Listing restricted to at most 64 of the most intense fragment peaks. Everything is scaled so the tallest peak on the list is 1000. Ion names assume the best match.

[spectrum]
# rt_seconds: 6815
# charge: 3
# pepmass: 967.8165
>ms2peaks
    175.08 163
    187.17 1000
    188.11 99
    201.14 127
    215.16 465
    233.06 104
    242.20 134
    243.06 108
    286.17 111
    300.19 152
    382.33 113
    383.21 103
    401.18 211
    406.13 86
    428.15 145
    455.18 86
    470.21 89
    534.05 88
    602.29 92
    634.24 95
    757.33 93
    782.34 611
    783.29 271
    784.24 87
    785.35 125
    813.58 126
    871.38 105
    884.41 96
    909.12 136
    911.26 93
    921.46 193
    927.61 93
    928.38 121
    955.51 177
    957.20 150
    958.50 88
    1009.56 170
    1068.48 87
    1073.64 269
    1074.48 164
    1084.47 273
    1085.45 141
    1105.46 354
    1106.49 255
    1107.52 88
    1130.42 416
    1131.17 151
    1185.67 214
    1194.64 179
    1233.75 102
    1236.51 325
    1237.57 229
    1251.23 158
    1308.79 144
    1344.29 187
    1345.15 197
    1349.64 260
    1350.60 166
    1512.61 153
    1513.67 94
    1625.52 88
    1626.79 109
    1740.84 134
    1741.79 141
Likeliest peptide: no peptide assigned

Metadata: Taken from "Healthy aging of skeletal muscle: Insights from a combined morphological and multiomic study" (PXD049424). The sample analysed here came from Homo sapiens. Sample conditions: material: skeletal muscle biopsy; clinical group: healthy (no neuromuscular disorder); extract: whole tissue protein lysate, tryptic digest. Peptides were generated by digestion with trypsin. Note that the data were acquired on Orbitrap Fusion Lumos with HCD fragmentation. MS2 resolution: low (0.5 m/z tolerance).